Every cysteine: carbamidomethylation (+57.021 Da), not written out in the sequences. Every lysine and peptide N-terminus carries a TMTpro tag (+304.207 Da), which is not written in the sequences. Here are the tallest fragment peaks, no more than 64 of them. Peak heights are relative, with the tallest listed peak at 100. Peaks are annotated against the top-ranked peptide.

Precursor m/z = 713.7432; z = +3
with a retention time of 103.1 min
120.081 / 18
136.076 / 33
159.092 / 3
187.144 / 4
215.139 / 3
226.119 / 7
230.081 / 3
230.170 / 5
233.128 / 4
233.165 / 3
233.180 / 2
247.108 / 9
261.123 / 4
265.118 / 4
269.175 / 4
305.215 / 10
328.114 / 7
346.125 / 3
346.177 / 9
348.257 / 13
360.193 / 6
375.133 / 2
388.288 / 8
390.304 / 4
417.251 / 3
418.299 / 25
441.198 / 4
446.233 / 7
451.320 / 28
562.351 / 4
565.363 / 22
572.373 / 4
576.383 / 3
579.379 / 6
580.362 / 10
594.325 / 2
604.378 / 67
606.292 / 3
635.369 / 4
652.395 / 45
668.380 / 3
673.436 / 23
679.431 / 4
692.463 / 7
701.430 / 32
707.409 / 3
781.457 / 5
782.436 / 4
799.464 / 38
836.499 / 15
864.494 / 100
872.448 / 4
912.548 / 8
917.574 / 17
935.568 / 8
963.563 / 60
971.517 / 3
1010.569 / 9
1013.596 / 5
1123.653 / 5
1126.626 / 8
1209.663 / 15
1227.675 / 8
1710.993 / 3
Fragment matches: 451.320 y1, 565.363 y2, 652.395 y3, 799.464 y4, 912.548 y5, 1013.596 y6, 418.299 b1, 604.378 b2, 701.430 b3, 864.494 b4, 963.563 b5, 1126.626 b6, 1227.675 b7, 635.369 y3-17, 781.457 y4-18, 782.436 y4-17, 1209.663 b7-18, 390.304 a1, 576.383 a2, 673.436 a3, 836.499 a4, 935.568 a5, 187.144 int. TL-28, 215.139 int. TL, 233.128 int. PY-28, 247.108 int. YT-18, 261.123 int. PY, 265.118 int. YT, 360.193 int. PYV, 120.081 imm(F), 136.076 imm(Y), 159.092 imm(W), 305.215 intact tag
Proposed sequence: IWPYVYTLFSNK (0.99)
Molecular formula: C93[13C]14H157N17[15N]4O24
Calculated mass: 2138.2061 Da
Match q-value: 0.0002
Protein match: Adenylate kinase 4, mitochondrial (Ak4, Q9WUS0)
Protein's organism: Rattus norvegicus
Precursor neutral mass: 2138.208 Da

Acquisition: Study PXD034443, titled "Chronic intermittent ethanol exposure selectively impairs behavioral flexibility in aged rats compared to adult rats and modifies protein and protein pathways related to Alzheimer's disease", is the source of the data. Sample origin: Rattus norvegicus. Recorded for this sample: material: hippocampus; time: young adult (8 weeks old at start); tmt mix: ethanol gavage and water gavage rats; fraction: 11. Digest: trypsin. Acquisition instrument: Q Exactive HF.